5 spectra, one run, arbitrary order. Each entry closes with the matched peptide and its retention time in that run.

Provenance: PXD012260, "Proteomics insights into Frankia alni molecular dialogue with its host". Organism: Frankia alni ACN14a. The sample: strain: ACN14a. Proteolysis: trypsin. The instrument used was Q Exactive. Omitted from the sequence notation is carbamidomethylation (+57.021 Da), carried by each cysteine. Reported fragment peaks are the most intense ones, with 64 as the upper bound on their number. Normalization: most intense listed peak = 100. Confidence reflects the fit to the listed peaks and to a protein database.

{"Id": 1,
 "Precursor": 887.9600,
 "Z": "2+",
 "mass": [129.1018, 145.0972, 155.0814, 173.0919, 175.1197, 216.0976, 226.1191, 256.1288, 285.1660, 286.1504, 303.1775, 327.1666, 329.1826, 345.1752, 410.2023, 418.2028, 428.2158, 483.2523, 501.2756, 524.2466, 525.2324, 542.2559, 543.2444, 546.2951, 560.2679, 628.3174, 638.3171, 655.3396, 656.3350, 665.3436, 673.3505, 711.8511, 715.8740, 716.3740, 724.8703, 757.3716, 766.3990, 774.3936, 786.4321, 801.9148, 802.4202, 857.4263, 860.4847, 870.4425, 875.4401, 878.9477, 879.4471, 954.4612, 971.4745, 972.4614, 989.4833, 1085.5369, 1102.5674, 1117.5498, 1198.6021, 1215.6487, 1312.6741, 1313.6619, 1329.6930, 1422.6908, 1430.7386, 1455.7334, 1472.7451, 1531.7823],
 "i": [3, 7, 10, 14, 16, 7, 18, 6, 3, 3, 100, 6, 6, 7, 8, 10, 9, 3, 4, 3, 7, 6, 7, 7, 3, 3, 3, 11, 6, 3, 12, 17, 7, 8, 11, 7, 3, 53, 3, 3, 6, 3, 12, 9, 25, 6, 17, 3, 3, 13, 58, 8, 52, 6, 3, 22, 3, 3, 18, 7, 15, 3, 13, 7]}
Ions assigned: [(175.1197, "y1"), (303.1775, "y2"), (418.2028, "y3"), (546.2951, "y4"), (774.3936, "y6"), (875.4401, "y7"), (989.4833, "y8"), (1102.5674, "y9"), (1215.6487, "y10"), (1329.6930, "y11"), (665.3436, "y11(2+)"), (1430.7386, "y12"), (715.8740, "y12(2+)"), (1531.7823, "y13"), (766.3990, "y13(2+)"), (801.9148, "y14(2+)"), (173.0919, "b2"), (345.1752, "b4"), (560.2679, "b6"), (673.3505, "b7"), (786.4321, "b8"), (1472.7451, "b14"), (285.1660, "y2-H2O"), (286.1504, "y2-NH3"), (757.3716, "y6-NH3"), (857.4263, "y7-H2O"), (971.4745, "y8-H2O"), (972.4614, "y8-NH3"), (1085.5369, "y9-NH3"), (1312.6741, "y11-NH3"), (155.0814, "b2-H2O"), (226.1191, "b3-H2O"), (327.1666, "b4-H2O"), (428.2158, "b5-H2O"), (542.2559, "b6-H2O"), (543.2444, "b6-NH3"), (655.3396, "b7-H2O"), (145.0972, "a2"), (878.9477, "prec-H2O(2+)"), (879.4471, "prec-NH3(2+)"), (216.0976, "int(TN)"), (329.1826, "int(TNL)"), (716.3740, "y12(2+) 13C"), (802.4202, "y14(2+) 13C")]
Proposed peptide: ATATTNLLNTPMKDQR (secure)
tR = 31.9 min

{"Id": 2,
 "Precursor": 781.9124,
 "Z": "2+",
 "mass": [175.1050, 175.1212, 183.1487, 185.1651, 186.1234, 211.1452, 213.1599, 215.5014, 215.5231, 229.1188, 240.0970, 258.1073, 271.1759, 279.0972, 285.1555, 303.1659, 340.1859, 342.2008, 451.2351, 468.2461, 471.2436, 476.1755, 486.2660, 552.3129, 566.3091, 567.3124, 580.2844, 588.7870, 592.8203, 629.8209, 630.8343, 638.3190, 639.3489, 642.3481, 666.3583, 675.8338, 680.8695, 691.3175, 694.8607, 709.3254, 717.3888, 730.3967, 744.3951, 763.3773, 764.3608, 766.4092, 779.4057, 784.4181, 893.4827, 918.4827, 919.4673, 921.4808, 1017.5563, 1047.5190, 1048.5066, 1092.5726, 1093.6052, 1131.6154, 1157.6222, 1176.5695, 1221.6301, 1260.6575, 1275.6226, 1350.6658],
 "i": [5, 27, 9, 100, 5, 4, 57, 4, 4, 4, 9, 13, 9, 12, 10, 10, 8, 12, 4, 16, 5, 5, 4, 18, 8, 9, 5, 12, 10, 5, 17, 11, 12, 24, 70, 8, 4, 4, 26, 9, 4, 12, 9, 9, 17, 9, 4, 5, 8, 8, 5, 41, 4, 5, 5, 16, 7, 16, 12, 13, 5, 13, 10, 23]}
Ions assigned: [(175.1050, "y2"), (303.1659, "y3"), (642.3481, "y6"), (779.4057, "y7"), (1092.5726, "y10"), (1221.6301, "y11"), (1350.6658, "y12"), (675.8338, "y12(2+)"), (213.1599, "b2"), (342.2008, "b3"), (471.2436, "b4"), (784.4181, "b7"), (921.4808, "b8"), (1131.6154, "b10"), (566.3091, "b10(2+)"), (1260.6575, "b11"), (630.8343, "b11(2+)"), (694.8607, "b12(2+)"), (744.3951, "b13(2+)"), (285.1555, "y3-H2O"), (1017.5563, "y9-H2O"), (766.4092, "b7-H2O"), (185.1651, "a2"), (893.4827, "a8"), (183.1487, "int(PI-CO)"), (186.1234, "int(GK)"), (211.1452, "int(PI)"), (229.1188, "int(VE)"), (240.0970, "int(EQ-H2O)"), (258.1073, "int(EQ)"), (340.1859, "int(PIE)"), (468.2461, "int(PIEQ)"), (567.3124, "int(PIEQV)")]
Proposed peptide: LVEEGKQHPIEQVG (secure)
tR = 21.9 min

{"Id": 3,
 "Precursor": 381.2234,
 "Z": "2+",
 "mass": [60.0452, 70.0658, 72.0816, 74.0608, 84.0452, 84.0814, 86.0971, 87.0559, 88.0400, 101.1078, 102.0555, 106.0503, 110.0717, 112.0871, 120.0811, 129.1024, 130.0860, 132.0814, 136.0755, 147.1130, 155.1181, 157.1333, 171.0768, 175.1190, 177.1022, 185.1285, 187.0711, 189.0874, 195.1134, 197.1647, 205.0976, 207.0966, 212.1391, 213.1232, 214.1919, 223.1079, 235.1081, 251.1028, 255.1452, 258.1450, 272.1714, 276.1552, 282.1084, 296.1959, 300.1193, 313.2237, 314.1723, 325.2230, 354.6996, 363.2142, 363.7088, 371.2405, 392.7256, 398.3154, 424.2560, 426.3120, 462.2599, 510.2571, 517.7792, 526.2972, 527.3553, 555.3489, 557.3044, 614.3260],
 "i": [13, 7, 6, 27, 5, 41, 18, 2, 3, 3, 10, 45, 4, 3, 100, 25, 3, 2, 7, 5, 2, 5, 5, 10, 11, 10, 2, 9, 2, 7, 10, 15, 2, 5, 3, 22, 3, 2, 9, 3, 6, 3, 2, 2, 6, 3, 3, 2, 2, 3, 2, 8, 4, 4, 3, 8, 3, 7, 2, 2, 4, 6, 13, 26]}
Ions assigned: [(106.0503, "y1"), (207.0966, "y2"), (313.2237, "b3"), (426.3120, "b4"), (555.3489, "b5"), (88.0400, "y1-H2O"), (189.0874, "y2-H2O"), (296.1959, "b3-NH3"), (101.1078, "a1"), (214.1919, "a2"), (398.3154, "a4"), (527.3553, "a5"), (60.0452, "imm S"), (74.0608, "imm T"), (84.0452, "imm E-H2O"), (84.0814, "imm K-NH3"), (86.0971, "imm L/I"), (102.0555, "imm E")]
Proposed peptide: KIAIETS (probable)
tR = 21.6 min

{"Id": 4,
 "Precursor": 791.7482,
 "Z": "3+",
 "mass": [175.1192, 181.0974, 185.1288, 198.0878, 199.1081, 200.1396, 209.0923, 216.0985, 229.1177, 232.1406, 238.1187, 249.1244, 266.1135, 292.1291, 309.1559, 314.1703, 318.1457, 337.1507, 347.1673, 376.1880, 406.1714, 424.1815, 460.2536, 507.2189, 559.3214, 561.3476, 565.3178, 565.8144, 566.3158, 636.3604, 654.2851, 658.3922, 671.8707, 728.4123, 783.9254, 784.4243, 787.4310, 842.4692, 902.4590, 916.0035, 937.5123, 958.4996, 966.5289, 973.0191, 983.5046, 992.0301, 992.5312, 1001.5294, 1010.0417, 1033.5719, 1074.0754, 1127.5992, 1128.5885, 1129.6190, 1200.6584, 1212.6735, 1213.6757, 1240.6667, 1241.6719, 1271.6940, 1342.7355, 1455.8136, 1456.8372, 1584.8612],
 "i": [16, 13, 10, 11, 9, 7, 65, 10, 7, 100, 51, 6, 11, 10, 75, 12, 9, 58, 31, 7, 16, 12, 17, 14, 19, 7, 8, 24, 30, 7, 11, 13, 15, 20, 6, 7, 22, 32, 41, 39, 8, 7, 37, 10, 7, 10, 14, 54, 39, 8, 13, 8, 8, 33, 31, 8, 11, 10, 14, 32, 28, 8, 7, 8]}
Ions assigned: [(175.1192, "y1"), (232.1406, "y2"), (347.1673, "y3"), (460.2536, "y4"), (559.3214, "y5"), (658.3922, "y6"), (787.4310, "y7"), (902.4590, "y8"), (1001.5294, "y9"), (1129.6190, "y10"), (565.3178, "y10(2+)"), (1200.6584, "y11"), (1271.6940, "y12"), (1342.7355, "y13"), (671.8707, "y13(2+)"), (1455.8136, "y14"), (728.4123, "y14(2+)"), (1584.8612, "y15"), (842.4692, "y16(2+)"), (916.0035, "y17(2+)"), (966.5289, "y18(2+)"), (1010.0417, "y19(2+)"), (1074.0754, "y21(2+)"), (783.9254, "y15-H2O(2+)"), (784.4243, "y15-NH3(2+)"), (209.0923, "b2-H2O"), (266.1135, "b3-H2O"), (337.1507, "b4-H2O"), (424.1815, "b5-H2O"), (199.1081, "a2"), (185.1288, "int(LA)"), (198.0878, "int(GAS-H2O)"), (200.1396, "int(AK)"), (216.0985, "int(GAS)"), (229.1177, "int(VE)"), (249.1244, "int(TF)"), (314.1703, "int(ELA)"), (376.1880, "int(FVE)")]
Proposed peptide: EPGASTFVELAAAKVDEVVLN(+0.98)GR (secure)
tR = 59.0 min

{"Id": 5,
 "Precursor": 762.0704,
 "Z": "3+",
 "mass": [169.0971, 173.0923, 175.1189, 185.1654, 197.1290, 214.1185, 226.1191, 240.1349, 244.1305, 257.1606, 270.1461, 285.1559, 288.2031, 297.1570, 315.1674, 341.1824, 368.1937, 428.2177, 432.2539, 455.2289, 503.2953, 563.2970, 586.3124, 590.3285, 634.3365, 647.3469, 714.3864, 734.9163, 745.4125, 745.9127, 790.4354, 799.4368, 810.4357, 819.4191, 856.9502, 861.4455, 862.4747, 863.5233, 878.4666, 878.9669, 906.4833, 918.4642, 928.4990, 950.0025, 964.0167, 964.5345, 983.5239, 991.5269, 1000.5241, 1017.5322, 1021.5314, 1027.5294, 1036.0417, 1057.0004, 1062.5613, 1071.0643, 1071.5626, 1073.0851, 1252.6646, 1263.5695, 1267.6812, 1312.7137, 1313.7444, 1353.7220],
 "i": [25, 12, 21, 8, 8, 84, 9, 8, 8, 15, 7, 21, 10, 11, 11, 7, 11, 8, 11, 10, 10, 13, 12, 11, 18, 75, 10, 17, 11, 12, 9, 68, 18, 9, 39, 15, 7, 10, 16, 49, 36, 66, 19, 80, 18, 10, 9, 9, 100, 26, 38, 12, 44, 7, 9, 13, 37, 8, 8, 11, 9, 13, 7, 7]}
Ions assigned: [(175.1189, "y1"), (288.2031, "y2"), (432.2539, "y4"), (503.2953, "y5"), (590.3285, "y6"), (647.3469, "y7"), (861.4455, "y9"), (918.4642, "y10"), (1017.5322, "y11"), (1312.7137, "y14"), (734.9163, "y15(2+)"), (799.4368, "y16(2+)"), (856.9502, "y17(2+)"), (906.4833, "y18(2+)"), (950.0025, "y19(2+)"), (1000.5241, "y20(2+)"), (1036.0417, "y21(2+)"), (1071.5626, "y22(2+)"), (214.1185, "b3"), (285.1559, "b4"), (634.3365, "b13(2+)"), (790.4354, "y16-H2O(2+)"), (991.5269, "y20-H2O(2+)"), (1027.5294, "y21-NH3(2+)"), (1062.5613, "y22-H2O(2+)"), (368.1937, "b5-H2O"), (455.2289, "b6-H2O"), (257.1606, "a4"), (173.0923, "int(AT)"), (197.1290, "int(PV)"), (226.1191, "int(AAT-H2O)"), (244.1305, "int(AAT)"), (315.1674, "int(AAAT)")]
Proposed peptide: AAAATSVDERPVVVGVDGSAGSLR (secure)
tR = 38.0 min